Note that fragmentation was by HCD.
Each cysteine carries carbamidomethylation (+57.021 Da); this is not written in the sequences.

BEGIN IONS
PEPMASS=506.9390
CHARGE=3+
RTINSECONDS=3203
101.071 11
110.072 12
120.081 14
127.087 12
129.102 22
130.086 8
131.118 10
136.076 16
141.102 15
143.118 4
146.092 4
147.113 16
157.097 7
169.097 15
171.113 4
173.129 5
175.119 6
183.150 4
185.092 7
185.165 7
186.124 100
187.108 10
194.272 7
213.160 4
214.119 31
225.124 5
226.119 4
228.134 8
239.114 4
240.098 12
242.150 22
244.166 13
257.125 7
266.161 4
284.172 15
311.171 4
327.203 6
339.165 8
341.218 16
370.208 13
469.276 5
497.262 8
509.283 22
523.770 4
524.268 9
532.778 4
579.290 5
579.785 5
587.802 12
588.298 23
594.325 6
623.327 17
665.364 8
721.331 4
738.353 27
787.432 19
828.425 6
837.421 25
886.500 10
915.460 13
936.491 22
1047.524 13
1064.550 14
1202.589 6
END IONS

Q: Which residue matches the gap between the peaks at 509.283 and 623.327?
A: The step is 114.044; asparagine (N) has residue mass 114.043 and matches it.

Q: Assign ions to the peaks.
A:
147.11 → y1 +K
284.17 → y2 +H
509.28 → y4 +PQ
623.33 → y5 +N
738.35 → y6 +D
837.42 → y7 +V
936.49 → y8 +V
1064.55 → y9 +Q
532.78 → y9^2
214.12 → b2 +NV
327.20 → b3 +I
129.10 → y1-H2O
130.09 → y1-NH3
266.16 → y2-H2O
721.33 → y6-NH3
1047.52 → y9-NH3
523.77 → y9-H2O^2
524.27 → y9-NH3^2
587.80 → y10-H2O^2
588.30 → y10-NH3^2
665.36 → b6-NH3
186.12 → a2
185.17 → internal VI-CO
213.16 → internal VI
226.12 → internal PQ
228.13 → internal QV
242.15 → internal IQ
257.13 → internal QQ
341.22 → internal VIQ
370.21 → internal IQQ
469.28 → internal VIQQ
101.07 → Imm-Q
110.07 → Imm-H

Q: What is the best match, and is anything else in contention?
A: {"NVIQQVVDNPQHK": "99%"}

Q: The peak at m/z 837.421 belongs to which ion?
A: What appears at m/z 837.421 is y7, namely the last 7 residues (VDNPQHK), charge 1+.